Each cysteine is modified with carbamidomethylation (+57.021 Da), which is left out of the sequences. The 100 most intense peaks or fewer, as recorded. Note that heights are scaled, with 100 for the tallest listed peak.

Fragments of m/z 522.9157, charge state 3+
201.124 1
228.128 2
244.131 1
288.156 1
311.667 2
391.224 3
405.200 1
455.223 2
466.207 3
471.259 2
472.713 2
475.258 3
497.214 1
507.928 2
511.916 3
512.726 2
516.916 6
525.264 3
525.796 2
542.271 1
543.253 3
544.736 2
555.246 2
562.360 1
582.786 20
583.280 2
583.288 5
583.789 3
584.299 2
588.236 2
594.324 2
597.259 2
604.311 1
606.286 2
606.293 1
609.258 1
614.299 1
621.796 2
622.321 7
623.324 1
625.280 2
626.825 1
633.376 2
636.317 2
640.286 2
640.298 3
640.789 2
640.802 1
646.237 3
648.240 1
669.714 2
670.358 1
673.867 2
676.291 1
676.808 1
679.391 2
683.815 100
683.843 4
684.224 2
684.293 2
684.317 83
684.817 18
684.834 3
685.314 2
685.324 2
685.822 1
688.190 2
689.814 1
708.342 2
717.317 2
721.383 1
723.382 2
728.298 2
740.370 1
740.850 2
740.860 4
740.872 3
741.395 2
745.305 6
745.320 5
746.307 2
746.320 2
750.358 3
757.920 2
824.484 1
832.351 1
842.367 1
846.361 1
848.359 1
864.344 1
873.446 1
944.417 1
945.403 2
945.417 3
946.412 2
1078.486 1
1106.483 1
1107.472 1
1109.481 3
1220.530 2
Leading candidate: SISDDRGDVPTYNK
Chance of being right: 0.99
Lower-ranked matches: none close
Modifications: none | Elemental formula: C65H103N19O26 | Precursor error: -4.4 ppm | Share of listed intensity explained: 39% | Taxon: Candidatus Lokiarchaeum | Order not fixed by the main ion series: S1-I2, D5-D8, T11-K14
Ion assignments: 525.264: y4, 622.321: y5, 311.667: y5 2+, 721.383: y6, 582.786: y10 2+, 640.298: y11 2+, 683.815: y12 2+, 201.124: b2, 288.156: b3, 846.361: b8, 945.417: b9, 244.131: y2-NH3, 604.311: y5-H2O, 516.916: parent-H2O 3+, 583.288: y10 2+ isotope, 583.789: y10 2+ 2nd isotope, 623.324: y5 isotope, 640.802: y11 2+ isotope

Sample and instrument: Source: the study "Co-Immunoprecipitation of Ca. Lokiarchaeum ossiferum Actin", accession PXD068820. In terms of species, the sample is from Candidatus Lokiarchaeum ossiferum. Experimental condition: material: formaldehyde-crosslinked cell lysate; treatment: IgG beads (control); extract: immunoprecipitation, on-bead digest. The protein sample was treated with trypsin for digestion. Measurements were performed with timsTOF HT as the instrument.